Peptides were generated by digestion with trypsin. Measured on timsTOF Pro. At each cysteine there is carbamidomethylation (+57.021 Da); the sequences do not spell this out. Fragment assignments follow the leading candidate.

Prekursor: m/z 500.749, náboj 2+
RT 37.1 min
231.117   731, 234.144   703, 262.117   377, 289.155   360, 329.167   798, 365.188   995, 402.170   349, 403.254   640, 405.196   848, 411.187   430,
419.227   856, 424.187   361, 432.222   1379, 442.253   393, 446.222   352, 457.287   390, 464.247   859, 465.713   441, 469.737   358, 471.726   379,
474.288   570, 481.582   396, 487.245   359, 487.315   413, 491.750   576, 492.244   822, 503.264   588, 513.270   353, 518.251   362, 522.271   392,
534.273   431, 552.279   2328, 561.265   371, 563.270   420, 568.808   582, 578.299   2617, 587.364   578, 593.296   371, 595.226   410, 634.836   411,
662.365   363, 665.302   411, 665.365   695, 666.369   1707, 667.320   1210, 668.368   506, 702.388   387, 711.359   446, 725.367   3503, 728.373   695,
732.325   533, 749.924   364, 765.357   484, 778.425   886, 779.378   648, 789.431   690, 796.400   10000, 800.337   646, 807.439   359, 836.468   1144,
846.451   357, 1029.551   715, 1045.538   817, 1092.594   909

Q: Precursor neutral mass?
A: The value is 999.483 Da, the product of (m/z − 1.00728) and 2.

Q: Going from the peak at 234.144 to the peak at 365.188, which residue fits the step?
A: For a gap of 131.044, the match is methionine (M), with residue mass 131.040.

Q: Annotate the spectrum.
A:
234.144,y2
365.188,y3
464.247,y4
578.299,y5
725.367,y6
796.400,y7
561.265,y5-NH3
779.378,y7-NH3
405.196,b4-H2O
491.750,precursor-H2O^2
492.244,precursor-NH3^2
231.117,internal VM
262.117,internal FN
432.222,internal AFNV

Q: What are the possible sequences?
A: GFAFNVMSK [secure]

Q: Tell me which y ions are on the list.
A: y2, y3, y4, y5, y6 and y7.

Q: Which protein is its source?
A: Methyltransferase type 12 (Fjoh_0321, A5FN55), residues 155 to 163.

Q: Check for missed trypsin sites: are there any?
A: There are none.

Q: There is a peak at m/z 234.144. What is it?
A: The identity of the m/z 234.144 peak is y2: the last 2 residues (SK), charge 1+.